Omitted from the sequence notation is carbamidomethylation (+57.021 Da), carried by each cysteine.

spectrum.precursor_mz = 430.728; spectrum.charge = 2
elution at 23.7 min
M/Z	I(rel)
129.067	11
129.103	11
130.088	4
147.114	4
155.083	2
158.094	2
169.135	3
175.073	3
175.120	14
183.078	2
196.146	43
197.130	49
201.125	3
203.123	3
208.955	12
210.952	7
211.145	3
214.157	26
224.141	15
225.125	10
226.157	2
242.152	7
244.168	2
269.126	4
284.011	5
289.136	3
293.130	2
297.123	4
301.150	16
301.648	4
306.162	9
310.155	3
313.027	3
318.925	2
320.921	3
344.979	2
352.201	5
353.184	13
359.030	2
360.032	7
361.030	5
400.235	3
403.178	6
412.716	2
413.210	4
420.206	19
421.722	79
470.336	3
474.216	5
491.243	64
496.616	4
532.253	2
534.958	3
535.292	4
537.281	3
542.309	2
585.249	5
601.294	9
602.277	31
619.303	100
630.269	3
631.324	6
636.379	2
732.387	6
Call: QIQANMR (very strong, 99%)
Molecular formula: C34H61N13O11S
Bond coverage: 6 of 6
Protein: Protein-glutamine gamma-glutamyltransferase 5 (TGM5, O43548)
Protein positions: 695-701
Neutral mass: 859.441 Da
Fragment matches: 175.120: y1, 306.162: y2, 420.206: y3, 491.243: y4, 619.303: y5, 310.155: y5^2, 732.387: y6, 242.152: b2, 158.094: y1-NH3, 289.136: y2-NH3, 403.178: y3-NH3, 474.216: y4-NH3, 602.277: y5-NH3, 224.141: b2-H2O, 225.125: b2-NH3, 352.201: b3-H2O, 353.184: b3-NH3, 537.281: b5-H2O, 214.157: a2, 421.722: precursor-H2O^2

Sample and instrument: Organism(s): Homo sapiens. Cleavage enzyme: trypsin. Fragmentation technique: HCD.